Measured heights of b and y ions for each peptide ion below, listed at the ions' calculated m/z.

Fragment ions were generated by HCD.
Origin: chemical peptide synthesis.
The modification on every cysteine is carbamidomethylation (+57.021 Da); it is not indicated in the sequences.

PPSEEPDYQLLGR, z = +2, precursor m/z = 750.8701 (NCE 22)
540.2300;25 <b5>
702.3437;100 <y12 2+>
749.4304;50 <y6>
752.3098;25 <b7>
961.5101;50 <y8>

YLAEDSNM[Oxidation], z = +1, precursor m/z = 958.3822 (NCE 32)
166.0532;54 <y1>
277.1547;100 <b2>
280.0962;74 <y2>
348.1918;54 <b3>
367.1282;39 <y3>
477.2344;17 <b4>
482.1552;28 <y4>
592.2613;17 <b5>
679.2933;13 <b6>
682.2349;20 <y6>

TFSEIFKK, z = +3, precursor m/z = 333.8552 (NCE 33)
147.1128;77 <y1>
249.1234;18 <b2>
268.1837;3 <y4 2+>
275.2078;100 <y2>
336.1554;5 <b3>
376.2211;10 <y6 2+>
422.2762;97 <y3>
535.3602;60 <y4>
664.4028;25 <y5>
751.4349;48 <y6>

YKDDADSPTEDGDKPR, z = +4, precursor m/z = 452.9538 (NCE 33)
175.1190;25 <y1>
200.6370;5 <y3 2+>
258.1505;6 <y4 2+>
261.6134;5 <b4 2+>
272.1717;37 <y2>
286.6612;26 <y5 2+>
292.1656;11 <b2>
297.1319;4 <b5 2+>
338.8332;66 <y9 3+>
344.1747;19 <y6 2+>
354.6454;10 <b6 2+>
367.8439;2 <y10 3+>
398.1614;8 <b7 2+>
400.2667;44 <y3>
407.1925;8 <b3>
408.6960;14 <y7 2+>
459.2198;70 <y8 2+>
507.7462;100 <y9 2+>
515.2936;5 <y4>
522.2195;17 <b4>
549.2482;2 <y15 3+>
551.2622;53 <y10 2+>
572.3151;37 <y5>
593.2566;13 <b5>
608.7756;3 <y11 2+>
687.3420;39 <y6>
708.2835;22 <b6>
759.3212;2 <y14 2+>
795.3156;3 <b7>
816.3846;27 <y7>
917.4323;27 <y8>
1014.4850;2 <y9>

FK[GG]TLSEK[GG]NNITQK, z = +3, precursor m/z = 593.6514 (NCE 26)
147.1128;37 <y1>
275.1714;24 <y2>
359.1981;5 <y6 2+>
376.2191;100 <y3>
390.2136;34 <b2>
480.2671;42 <y7 2+>
489.3031;24 <y4>
491.2613;13 <b3>
531.7825;28 <b7 2+>
544.7884;13 <y8 2+>
588.3044;90 <y9 2+>
588.8040;32 <b8 2+>
603.3461;43 <y5>
604.3453;28 <b4>
644.8464;13 <y10 2+>
645.8255;16 <b9 2+>
691.3774;23 <b5>
695.3702;76 <y11 2+>
702.3675;44 <b10 2+>
717.3890;80 <y6>
752.8914;14 <b11 2+>
816.4392;21 <y12 2+>
816.9207;27 <b12 2+>
820.4199;29 <b6>
959.5269;10 <y7>
1062.5579;6 <b7>

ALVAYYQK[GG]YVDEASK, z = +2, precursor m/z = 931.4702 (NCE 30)
147.1128;13 <y1>
185.1284;82 <b2>
234.1448;27 <y2>
284.1969;100 <b3>
305.1819;21 <y3>
355.2340;59 <b4>
434.2245;28 <y4>
518.2973;27 <b5>
549.2515;44 <y5>
591.2935;9 <y9 2+>
648.3199;34 <y6>
672.8251;33 <y10 2+>
681.3607;11 <b6>
754.3568;34 <y11 2+>
789.8754;34 <y12 2+>
809.4192;5 <b7>
811.3832;76 <y7>
839.4096;30 <y13 2+>
895.9516;6 <y14 2+>
1051.5571;7 <b8>
1053.5211;62 <y8>
1181.5797;48 <y9>
1313.6888;3 <b10>
1344.6431;87 <y10>
1507.7063;49 <y11>
1557.7584;2 <b12>
1578.7434;41 <y12>
1677.8119;7 <y13>

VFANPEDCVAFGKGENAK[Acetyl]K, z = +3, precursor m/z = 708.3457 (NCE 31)
147.1128;7 <y1>
247.1441;37 <b2>
317.2183;7 <y2>
318.1812;10 <b3>
388.2554;3 <y3>
432.2242;5 <b4>
437.2431;1 <y8 2+>
502.2984;4 <y4>
510.7773;2 <y9 2+>
546.2958;4 <y10 2+>
595.8300;1 <y11 2+>
631.3409;1 <y5>
675.8453;8 <y12 2+>
688.3624;16 <y6>
733.3588;12 <y13 2+>
773.3464;3 <b7>
797.8801;9 <y14 2+>
816.4574;4 <y7>
846.4065;100 <y15 2+>
873.4789;18 <y8>
903.4280;17 <y16 2+>
938.9465;26 <y17 2+>
1012.4807;3 <y18 2+>
1020.5472;16 <y9>
1091.5844;19 <y10>
1190.6528;5 <y11>
1350.6835;4 <y12>
1465.7104;3 <y13>

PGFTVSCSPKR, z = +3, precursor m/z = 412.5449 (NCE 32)
155.0815;27 <b2>
175.1190;22 <y1>
200.6370;6 <y3 2+>
244.1530;4 <y4 2+>
302.1499;9 <b3>
303.2139;4 <y2>
324.1683;5 <y5 2+>
367.6843;15 <y6 2+>
400.2667;30 <y3>
403.1976;12 <b4>
417.2185;10 <y7 2+>
467.7424;11 <y8 2+>
487.2987;27 <y4>
541.2766;3 <y9 2+>
569.7873;5 <y10 2+>
589.2980;2 <b6>
647.3293;30 <y5>
734.3614;100 <y6>
833.4298;28 <y7>
934.4775;19 <y8>